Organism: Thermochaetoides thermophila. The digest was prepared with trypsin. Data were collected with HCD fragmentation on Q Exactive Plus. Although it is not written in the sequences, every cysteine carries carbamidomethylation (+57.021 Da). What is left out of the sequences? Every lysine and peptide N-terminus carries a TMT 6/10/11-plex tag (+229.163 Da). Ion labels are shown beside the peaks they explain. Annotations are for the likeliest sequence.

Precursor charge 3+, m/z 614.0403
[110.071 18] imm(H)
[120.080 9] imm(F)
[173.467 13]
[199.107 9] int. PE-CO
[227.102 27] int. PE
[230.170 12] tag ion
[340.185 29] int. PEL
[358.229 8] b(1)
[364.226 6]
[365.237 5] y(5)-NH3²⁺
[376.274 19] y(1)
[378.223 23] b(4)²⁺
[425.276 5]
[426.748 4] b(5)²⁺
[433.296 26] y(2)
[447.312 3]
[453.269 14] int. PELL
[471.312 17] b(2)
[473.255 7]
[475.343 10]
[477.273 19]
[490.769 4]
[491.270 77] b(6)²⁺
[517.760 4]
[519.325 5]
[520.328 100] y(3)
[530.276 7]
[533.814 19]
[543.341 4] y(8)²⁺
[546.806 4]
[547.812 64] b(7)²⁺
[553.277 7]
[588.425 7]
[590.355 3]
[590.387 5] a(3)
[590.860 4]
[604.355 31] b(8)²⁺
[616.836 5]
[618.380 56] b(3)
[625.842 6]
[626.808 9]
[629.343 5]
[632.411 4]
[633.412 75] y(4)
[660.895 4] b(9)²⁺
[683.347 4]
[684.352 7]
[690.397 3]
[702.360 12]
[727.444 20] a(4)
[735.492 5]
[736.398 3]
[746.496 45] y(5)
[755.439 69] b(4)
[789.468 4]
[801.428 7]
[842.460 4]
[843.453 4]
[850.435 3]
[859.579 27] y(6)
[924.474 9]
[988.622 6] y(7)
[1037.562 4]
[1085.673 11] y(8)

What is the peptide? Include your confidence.
QLFHPELLISGK
Confidence in the match: near certain
Apparently also in the isolation window: AAAGDSVLSTTEFLAR (3+, m/z 613.33): b(6) = 702.360 | y(6) = 736.398 | b(7) = 801.428 | y(8) = 924.474 | y(9) = 1037.562